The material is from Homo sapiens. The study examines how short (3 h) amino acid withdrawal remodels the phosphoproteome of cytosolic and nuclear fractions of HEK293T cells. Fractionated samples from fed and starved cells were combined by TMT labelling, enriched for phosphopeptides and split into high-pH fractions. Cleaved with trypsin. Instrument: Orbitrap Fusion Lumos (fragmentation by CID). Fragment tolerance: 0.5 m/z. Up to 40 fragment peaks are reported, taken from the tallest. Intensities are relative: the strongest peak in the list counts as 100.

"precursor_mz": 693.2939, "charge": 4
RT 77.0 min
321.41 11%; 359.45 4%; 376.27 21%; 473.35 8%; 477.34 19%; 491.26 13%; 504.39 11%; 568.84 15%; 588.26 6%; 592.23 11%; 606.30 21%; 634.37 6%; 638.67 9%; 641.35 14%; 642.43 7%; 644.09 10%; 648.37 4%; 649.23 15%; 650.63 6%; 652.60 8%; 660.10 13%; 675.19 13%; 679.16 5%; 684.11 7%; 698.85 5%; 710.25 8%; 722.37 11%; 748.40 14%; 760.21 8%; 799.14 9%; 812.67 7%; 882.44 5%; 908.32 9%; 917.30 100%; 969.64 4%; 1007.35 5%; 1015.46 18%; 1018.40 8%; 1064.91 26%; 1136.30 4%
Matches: {"[+229.1629]-FGESEEVEMEVES[+79.9663]DEEDDK[+229.1629]": "probable"}
Modified residues: a TMT 6/10/11-plex tag on the N-terminus, phosphorylation on S13 and a TMT 6/10/11-plex tag on K19
Calculated monoisotopic mass: 2769.1505 Da
Explained intensity: 32%
Cleavages seen: 10 of 18
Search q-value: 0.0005
Measured neutral mass: 2769.146 Da
Order taken from the database: F1-E6, E12-E15
Assignments:
mz,ion
376.27,y1
473.35,y2-H2O
491.26,y2
504.39,b7++
568.84,b8++
588.26,y3-H2O
606.30,y3
634.37,b9++
638.67,y9-H3PO4++ or y8++
698.85,b10++
748.40,b11++
882.44,y12++
908.32,b6
969.64,b15-H3PO4++
1007.35,b7
1018.40,b15++